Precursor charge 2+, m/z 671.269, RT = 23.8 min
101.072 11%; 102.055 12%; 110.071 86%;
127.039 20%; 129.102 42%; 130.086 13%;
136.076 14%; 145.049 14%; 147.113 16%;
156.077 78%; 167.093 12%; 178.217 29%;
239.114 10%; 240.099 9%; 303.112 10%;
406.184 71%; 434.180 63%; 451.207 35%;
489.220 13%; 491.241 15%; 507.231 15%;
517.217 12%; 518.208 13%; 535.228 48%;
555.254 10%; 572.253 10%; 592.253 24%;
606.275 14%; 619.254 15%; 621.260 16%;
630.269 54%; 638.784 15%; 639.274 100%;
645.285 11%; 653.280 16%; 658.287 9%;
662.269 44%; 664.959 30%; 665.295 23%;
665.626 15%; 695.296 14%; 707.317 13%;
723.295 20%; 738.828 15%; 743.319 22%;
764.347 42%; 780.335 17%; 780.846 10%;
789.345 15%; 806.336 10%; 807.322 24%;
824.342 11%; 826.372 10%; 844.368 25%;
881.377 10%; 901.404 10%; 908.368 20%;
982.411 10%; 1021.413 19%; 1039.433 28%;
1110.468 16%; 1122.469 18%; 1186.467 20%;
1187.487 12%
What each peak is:
m/z 101.072: Imm-Q
m/z 110.071: Imm-H
m/z 156.077: y1
m/z 239.114: y2-CH4SO
m/z 240.099: b2
m/z 303.112: y2
m/z 406.184: a4
m/z 434.180: b4
m/z 507.231: a5
m/z 517.217: b5-H2O
m/z 518.208: y5
m/z 535.228: b5
m/z 555.254: y6-CH4SO
m/z 592.253: b6
m/z 619.254: y6
m/z 639.274: parent-CH4SO^2
m/z 662.269: parent-H2O^2
m/z 695.296: a7
m/z 723.295: b7
m/z 743.319: y8-CH4SO
m/z 806.336: b8-H2O
m/z 807.322: y8
m/z 824.342: b8
m/z 844.368: y9-CH4SO
m/z 881.377: b9
m/z 908.368: y9
m/z 982.411: b10
m/z 1021.413: b11-H2O
m/z 1039.433: b11
m/z 1122.469: b12-CH4SO
m/z 1186.467: b12
First choice: (pyro)-QQGHTGMTGTGM(ox)H
Match confidence: 0.99
Theoretical neutral mass: 1340.5238 Da | Share of listed intensity explained: 59% | Backbone bonds with an ion: 10 of 12 | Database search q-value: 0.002 | Residues the ladder does not order: Q1-Q2, G3-H4

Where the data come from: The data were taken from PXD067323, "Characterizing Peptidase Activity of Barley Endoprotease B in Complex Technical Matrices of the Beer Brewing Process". Species in the dataset: Hordeum vulgare subsp. vulgare and Komagataella phaffii. The study characterises the cleavage specificity of recombinant barley endoprotease B, secreted by Komagataella phaffii, in four brewing matrices (raw barley, malt, wort and beer). Matrix extracts were incubated in triplicate with the enzyme or with water as a reference. Released peptides were analysed by peptidomics to derive cleavage motifs and gluten peptide hydrolysis. Protease: none. Spectra from Orbitrap Fusion Lumos, fragmentation method HCD.